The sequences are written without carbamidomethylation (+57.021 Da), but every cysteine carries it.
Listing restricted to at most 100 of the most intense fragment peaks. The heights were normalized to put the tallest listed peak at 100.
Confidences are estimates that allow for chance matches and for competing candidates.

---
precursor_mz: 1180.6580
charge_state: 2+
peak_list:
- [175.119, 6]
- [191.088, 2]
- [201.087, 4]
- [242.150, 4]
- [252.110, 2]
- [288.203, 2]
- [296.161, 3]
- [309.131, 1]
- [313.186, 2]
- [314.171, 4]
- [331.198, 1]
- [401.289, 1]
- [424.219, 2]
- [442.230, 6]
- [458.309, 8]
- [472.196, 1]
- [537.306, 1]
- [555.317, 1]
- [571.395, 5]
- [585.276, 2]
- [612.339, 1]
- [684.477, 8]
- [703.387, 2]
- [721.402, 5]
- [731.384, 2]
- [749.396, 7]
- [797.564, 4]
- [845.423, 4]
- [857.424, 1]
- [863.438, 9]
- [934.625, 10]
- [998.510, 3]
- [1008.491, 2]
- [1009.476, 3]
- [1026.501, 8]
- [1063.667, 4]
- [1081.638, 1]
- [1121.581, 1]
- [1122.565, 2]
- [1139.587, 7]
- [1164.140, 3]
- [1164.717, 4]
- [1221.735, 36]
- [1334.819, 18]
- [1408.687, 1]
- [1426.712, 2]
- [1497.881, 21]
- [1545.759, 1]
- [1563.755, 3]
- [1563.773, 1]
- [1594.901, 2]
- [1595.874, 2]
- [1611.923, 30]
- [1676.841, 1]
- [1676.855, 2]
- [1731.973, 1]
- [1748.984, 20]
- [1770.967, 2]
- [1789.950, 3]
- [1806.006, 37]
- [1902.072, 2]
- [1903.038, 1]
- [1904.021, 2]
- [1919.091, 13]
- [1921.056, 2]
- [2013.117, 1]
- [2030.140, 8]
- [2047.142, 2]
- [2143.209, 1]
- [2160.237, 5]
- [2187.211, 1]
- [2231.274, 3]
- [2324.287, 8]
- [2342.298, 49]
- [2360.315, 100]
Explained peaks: 2360.32 = prec | 1806.01 = y16 | 1221.74 = y11 | 1611.92 = y14 | 1497.88 = y13 | 1748.98 = y15 | 1334.82 = y12 | 1919.09 = y17 | 934.63 = y8 | 863.44 = b8 | 458.31 = y4 | 684.48 = y6 | 2030.14 = y18-NH3 | 1026.50 = b9 | 1139.59 = b10 | 749.40 = b7 | 175.12 = y1 | 442.23 = b4 | 571.40 = y5 | 2160.24 = y19 | 721.40 = a7 | 1063.67 = y9 | 201.09 = b2 | 314.17 = b3 | 797.56 = y7 | 242.15 = LQ internal | 845.42 = b8-H2O | 1164.72 = y10 | 1563.76 = b14 | 2231.27 = y20 | 998.51 = a9 | 1009.48 = b9-NH3 | 296.16 = b3-H2O | 424.22 = b4-H2O | 1426.71 = b13 | 1122.57 = b10-NH3 | 1902.07 = y17-NH3 | 2047.14 = y18 | 731.38 = b7-H2O | 313.19 = ALQ internal | 1008.49 = b9-H2O | 252.11 = HN internal | 1594.90 = y14-NH3 | 288.20 = y2 | 1545.76 = b14-H2O | 1121.58 = b10-H2O | 555.32 = b5 | 1676.84 = b15 | 2143.21 = y19-NH3 | 537.31 = b5-H2O | 401.29 = y3 | 1731.97 = y15-NH3 | 612.34 = b6 | 472.20 = GHNY internal | 1408.69 = b13-H2O | 309.13 = GHN internal
Top candidate: EALQLGHNYIGTEHILLGLIR
Estimated probability: 99%
Modifications: none
Molecular formula: C107H174N30O30
Monoisotopic mass: 2359.3012 Da
Explained intensity: 84%
Protein: ATP-dependent Clp protease ATP-binding subunit ClpC1 (clpC4, A0ABY3Z1N9)
Protein positions: 94-114
Taxon: Streptomyces rimosus

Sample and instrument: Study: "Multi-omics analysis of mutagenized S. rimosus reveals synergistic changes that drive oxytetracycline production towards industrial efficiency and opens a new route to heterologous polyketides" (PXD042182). organism=Streptomyces rimosus subsp. rimosus. Sample details: material: cells. Digestion protease: trypsin. The spectra were recorded on Q Exactive HF. Multiply charged fragments may be listed at their singly charged m/z, since the data were charge-deconvoluted.